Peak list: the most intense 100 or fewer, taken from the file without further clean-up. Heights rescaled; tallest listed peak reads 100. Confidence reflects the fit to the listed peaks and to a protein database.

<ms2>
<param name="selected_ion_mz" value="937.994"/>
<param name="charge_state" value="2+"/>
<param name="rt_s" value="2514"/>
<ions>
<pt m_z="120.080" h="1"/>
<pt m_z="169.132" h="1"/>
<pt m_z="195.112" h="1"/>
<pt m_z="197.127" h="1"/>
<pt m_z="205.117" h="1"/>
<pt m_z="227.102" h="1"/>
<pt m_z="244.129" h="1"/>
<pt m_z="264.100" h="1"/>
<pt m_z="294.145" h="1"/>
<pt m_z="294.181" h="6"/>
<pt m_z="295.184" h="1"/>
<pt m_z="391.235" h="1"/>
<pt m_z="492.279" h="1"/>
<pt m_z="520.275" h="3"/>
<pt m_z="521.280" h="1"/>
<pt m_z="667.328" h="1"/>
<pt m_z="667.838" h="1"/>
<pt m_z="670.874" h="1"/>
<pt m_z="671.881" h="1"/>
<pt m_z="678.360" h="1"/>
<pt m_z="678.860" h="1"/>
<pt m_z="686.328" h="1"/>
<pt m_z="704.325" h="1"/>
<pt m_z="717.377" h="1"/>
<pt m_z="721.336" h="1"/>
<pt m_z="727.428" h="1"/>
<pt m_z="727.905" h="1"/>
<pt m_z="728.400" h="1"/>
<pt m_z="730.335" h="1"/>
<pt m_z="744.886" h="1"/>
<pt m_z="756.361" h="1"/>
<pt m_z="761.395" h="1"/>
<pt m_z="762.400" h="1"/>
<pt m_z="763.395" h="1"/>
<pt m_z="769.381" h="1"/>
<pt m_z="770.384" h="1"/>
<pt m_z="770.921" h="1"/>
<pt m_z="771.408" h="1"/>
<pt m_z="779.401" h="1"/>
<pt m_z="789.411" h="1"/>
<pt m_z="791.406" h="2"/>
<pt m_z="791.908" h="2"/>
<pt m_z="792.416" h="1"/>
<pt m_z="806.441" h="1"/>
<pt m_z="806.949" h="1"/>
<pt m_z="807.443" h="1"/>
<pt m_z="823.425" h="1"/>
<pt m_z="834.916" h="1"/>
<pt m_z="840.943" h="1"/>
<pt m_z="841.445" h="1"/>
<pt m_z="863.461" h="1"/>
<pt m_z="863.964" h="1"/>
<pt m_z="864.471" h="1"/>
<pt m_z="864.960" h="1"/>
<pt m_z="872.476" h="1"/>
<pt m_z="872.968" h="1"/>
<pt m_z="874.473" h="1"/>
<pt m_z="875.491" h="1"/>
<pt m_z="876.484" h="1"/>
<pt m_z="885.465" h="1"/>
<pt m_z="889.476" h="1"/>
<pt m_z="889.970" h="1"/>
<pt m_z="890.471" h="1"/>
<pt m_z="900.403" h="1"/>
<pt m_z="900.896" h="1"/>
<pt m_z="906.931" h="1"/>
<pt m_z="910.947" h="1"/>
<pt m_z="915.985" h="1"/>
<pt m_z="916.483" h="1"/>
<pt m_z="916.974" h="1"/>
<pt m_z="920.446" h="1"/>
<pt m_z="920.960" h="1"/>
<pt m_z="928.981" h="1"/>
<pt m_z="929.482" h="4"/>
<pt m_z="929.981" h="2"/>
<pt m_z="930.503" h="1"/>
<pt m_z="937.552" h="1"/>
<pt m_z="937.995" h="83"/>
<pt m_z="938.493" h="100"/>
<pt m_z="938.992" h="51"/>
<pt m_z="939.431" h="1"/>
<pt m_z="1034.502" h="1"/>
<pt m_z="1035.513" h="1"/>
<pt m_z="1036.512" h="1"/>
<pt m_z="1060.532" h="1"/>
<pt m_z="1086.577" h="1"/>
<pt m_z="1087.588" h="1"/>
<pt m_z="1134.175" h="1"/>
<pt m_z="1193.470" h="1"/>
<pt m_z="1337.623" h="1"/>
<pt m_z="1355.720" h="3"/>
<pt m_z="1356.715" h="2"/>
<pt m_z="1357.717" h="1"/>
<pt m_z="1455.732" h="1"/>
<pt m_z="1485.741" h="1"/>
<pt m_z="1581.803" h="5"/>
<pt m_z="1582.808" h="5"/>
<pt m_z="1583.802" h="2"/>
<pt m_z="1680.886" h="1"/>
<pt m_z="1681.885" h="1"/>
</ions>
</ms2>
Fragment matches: y_2 +NM 264.100; y_10 1086.577; y_13 +PAT 1355.720; y_13++ 678.360; y_15 +PE 1581.803; y_15++ 791.406; y_16 +V 1680.886; y_16++ 840.943; y_17++ +P 889.476; b_2 +PP 195.112; b_3 +V 294.181; b_4 +P 391.235; b_5 +E 520.275; b_8 +PAT 789.411; b_13++ 670.874; b_15++ +LS 770.921; b_16++ +A 806.441; b_17++ +N 863.461; b_8-H2O 771.408; a_5 492.279; precursor-H2O++ 928.981; precursor-NH3++ 929.482; precursor++ 937.995; PV-CO internal 169.132; PV internal 197.127; PE internal 227.102; b_3 isotope 295.184; b_5 isotope 521.280; y_13++ isotope 678.860; y_15++ isotope 791.908; y_15++ 2nd isotope 792.416; b_16++ isotope 806.949; y_16++ isotope 841.445; b_17++ isotope 863.964; b_17++ 2nd isotope 864.471; y_17++ isotope 889.970; y_17++ 2nd isotope 890.471; precursor-NH3++ isotope 929.981; precursor++ isotope 938.493; precursor++ 2nd isotope 938.992; y_10 isotope 1087.588; y_13 isotope 1356.715; y_13 2nd isotope 1357.717; y_15 isotope 1582.808; y_15 2nd isotope 1583.802; y_16 isotope 1681.885
Match: PPVPEPATPRGLQLSANM (prob. 0.99)
Mods: none
Calculated mass: 1873.9720 Da
Share of listed intensity explained: 93%
Bond coverage: 10 of 17
Measured neutral mass: 1873.973 Da
Order taken from the database: P6-T8, P9-Q13, L14-S15

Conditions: Recorded for this sample: run type: standard. Fragmentation: HCD. Source: synthetic peptides.